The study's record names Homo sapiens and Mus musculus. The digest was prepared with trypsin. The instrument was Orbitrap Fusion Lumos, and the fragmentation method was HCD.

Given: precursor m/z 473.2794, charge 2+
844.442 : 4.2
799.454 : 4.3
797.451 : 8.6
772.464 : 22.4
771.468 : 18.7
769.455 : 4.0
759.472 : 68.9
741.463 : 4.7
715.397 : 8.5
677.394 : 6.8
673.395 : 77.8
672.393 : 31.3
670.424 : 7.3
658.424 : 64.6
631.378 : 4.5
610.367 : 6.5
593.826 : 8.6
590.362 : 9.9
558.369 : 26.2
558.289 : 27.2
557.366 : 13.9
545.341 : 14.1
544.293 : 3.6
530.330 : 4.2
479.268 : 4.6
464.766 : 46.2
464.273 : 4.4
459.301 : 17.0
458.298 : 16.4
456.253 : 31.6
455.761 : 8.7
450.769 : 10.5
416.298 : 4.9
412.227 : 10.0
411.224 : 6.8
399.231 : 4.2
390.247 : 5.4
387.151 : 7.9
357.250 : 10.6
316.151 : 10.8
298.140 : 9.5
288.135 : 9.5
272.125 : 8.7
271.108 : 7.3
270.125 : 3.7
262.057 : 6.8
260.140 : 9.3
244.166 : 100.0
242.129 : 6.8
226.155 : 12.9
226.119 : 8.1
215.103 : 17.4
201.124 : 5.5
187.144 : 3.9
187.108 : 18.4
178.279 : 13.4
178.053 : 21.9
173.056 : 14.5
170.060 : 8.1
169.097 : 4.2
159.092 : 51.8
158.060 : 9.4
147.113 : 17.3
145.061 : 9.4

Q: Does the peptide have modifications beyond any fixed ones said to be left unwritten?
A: No, there is none to report.

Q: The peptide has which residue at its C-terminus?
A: That is lysine (K).

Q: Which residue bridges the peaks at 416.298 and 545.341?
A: That is a gap of 129.043, so it matches glutamate (E) (residue mass 129.043).

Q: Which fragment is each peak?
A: 147.113: y(1), 416.298: y(3), 545.341: y(4), 658.424: y(5), 759.472: y(6), 288.135: b(2), 799.454: b(6), 741.463: y(6)-H2O, 270.125: b(2)-H2O, 260.140: a(2), 464.273: precursor-H2O++, 464.766: precursor-NH3++, 159.092: Imm-W

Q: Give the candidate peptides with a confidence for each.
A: WTLERLK 99%

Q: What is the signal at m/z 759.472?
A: The ion observed at m/z 759.472 is y(6). It represents the last 6 residues (TLERLK), charge 1+.

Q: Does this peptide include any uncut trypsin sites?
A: 1 found, after R5.